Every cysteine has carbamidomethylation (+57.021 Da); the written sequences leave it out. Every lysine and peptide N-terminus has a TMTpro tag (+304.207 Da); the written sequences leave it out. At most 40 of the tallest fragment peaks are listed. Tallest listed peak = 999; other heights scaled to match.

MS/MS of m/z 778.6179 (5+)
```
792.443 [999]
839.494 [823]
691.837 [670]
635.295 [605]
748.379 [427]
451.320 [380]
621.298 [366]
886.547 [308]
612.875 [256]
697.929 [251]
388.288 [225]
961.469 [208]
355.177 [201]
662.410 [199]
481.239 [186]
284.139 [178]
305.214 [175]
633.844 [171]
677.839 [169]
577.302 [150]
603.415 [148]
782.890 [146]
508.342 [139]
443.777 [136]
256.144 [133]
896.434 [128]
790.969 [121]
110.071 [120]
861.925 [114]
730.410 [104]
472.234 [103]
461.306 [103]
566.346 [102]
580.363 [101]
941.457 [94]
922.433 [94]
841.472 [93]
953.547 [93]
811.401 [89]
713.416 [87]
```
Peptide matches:
1) FHDTSS[Phospho]PLLISGTSAAELPWAVKPEDK | possible
2) FHDTS[Phospho]SPLLISGTSAAELPWAVKPEDK | unlikely
3) FHDT[Phospho]SSPLLISGTSAAELPWAVKPEDK | unlikely
These differ only in where the modification sits.
Taxon: Homo sapiens; Observed mass: 3888.053 Da
Fragment annotation (top candidate):
| m/z | ion |
|---|---|
| 110.071 | imm. H |
| 256.144 | int PW-28 |
| 284.139 | int PW |
| 305.214 | intact tag |
| 355.177 | int PWA |
| 451.320 | y1 |
| 481.239 | b6-98^2 |
| 566.346 | y2 |
| 603.415 | int AVK |
| 612.875 | y5^2 |
| 635.295 | b8^2 |
| 662.410 | y6^2 |
| 691.837 | b9^2 |
| 697.929 | y7^2 |
| 748.379 | b10^2 |
| 782.890 | b11-18^2 |
| 790.969 | y8^2 |
| 792.443 | y4 |
| 811.401 | b12-18^2 |
| 839.494 | y9^2 |
| 861.925 | b13-18^2 |
| 886.547 | int PWAVK |
| 961.469 | b6-98 |

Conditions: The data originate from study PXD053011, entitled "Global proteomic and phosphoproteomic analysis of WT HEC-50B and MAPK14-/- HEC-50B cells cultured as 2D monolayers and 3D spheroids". This sample is of Homo sapiens origin. The sample: strain: HEC-50B; material: cells; time: 12 days culture; extract: phosphopeptides (Fe-NTA enrichment); mixed conditions: wild type and MAPK14 knockout, 2D monolayer and 3D spheroid; fraction: 2. enzyme=trypsin. Peptides were fragmented with HCD and the spectra were recorded on Orbitrap Exploris 480.